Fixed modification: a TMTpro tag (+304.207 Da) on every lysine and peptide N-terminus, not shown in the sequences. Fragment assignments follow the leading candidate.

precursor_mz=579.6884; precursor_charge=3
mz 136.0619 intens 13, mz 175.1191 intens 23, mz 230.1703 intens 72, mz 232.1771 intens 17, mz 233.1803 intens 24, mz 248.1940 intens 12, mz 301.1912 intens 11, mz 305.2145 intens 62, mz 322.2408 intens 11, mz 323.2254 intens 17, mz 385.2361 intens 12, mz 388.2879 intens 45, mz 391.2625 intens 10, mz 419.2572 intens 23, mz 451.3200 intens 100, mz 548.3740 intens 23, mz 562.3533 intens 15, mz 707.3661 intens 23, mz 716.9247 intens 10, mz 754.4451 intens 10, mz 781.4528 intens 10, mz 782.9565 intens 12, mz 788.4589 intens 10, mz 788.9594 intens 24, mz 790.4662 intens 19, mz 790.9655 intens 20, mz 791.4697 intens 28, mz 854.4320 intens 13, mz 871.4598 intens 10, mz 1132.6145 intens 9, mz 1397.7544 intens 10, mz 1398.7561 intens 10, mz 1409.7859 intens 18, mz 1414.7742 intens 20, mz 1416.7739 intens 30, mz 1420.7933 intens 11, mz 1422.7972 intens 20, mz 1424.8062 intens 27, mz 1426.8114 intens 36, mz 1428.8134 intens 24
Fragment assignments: 305.2145 tag ion; 391.2625 a1; 419.2572 b1; 451.3200 y1; 707.3661 b4; 854.4320 b5
Suggested sequence: NSSNFKK
Probability correct: 0.95
Next best: n/a
Calculated monoisotopic mass: 1736.0403 Da | Mass error: +1.8 ppm | Neutral mass: 1736.043 Da

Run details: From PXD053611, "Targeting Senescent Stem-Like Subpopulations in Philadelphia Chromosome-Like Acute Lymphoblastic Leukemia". The sample was prepared from Mus musculus. Conditions of this sample: run type: fraction series; material: leukemia cells from xenograft; health: CRLF2-rearranged Ph-like B-cell acute lymphoblastic leukemia; treatment: ruxolitinib in vivo; extract: TiO2 phosphopeptide enrichment; mixed channels: ruxolitinib 0, 3, 7, 28, 56 days in two xenograft models; fraction: 9. The protease here was trypsin. Tandem mass spectra were obtained on Q Exactive HF by means of HCD fragmentation.